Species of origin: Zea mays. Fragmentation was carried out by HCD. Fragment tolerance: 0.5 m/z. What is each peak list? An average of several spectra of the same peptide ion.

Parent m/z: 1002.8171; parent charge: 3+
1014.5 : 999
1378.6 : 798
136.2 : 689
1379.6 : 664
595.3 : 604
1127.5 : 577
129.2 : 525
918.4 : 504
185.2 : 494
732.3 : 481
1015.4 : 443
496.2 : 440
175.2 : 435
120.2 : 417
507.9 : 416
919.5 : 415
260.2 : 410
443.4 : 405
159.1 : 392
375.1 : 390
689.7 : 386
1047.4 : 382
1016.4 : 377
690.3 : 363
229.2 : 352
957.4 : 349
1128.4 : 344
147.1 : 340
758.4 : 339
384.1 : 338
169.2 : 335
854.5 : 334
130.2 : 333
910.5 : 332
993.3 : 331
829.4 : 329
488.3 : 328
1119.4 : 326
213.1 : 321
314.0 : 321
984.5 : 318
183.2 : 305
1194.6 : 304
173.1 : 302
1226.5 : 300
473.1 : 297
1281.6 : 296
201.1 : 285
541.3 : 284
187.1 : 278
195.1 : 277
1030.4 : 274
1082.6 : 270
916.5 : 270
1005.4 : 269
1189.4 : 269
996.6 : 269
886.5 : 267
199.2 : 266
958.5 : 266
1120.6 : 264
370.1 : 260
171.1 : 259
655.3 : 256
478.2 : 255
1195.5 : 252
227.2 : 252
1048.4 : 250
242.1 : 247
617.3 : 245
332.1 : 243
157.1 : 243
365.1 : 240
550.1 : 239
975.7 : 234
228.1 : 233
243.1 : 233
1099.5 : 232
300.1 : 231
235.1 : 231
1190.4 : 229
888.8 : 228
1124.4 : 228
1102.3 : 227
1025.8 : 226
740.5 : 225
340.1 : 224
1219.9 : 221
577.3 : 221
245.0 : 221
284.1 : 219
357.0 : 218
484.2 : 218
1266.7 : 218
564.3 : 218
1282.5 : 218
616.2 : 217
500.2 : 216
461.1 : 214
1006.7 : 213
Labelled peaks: {"147.1": "y1+ +K", "260.2": "y2+ +L", "375.1": "y3+ +D", "488.3": "y4+ +L", "617.3": "y5+ +E", "732.3": "y6+ +D", "918.4": "y7+ +W", "1047.4": "y8+ +E", "1194.6": "y9+ +F", "1281.6": "y10+ +S", "1378.6": "y11+ +P", "1025.8": "y18++", "195.1": "b2+ +GH", "496.2": "b5+ +STL", "595.3": "b6+ +V", "758.4": "b7+ +Y", "829.4": "b8+ +A", "886.5": "b9+ +G", "957.4": "b10+ +A", "1014.5": "b11+ +G", "507.9": "b11++", "1127.5": "b12+ +I", "564.3": "b12++", "1226.5": "b13+ +V", "242.1": "y2-H2O+", "365.1": "b4-H2O+", "478.2": "b5-H2O+", "577.3": "b6-H2O+", "120.2": "imm F", "136.2": "imm Y", "159.1": "imm W", "958.5": "b10+ 13C", "1015.4": "b11+ 13C", "1048.4": "y8+ 13C", "1128.4": "b12+ 13C", "1282.5": "y10+ 13C", "1379.6": "y11+ 13C"}
Plausible peptides:
1) GHSTLVYAGAGIVEGTN(deam)PSFEWDELDLK (prob. 99%)
Mods: deamidation on N17; Calculated mass: 3005.4294 Da; Cleavages seen: 21 of 27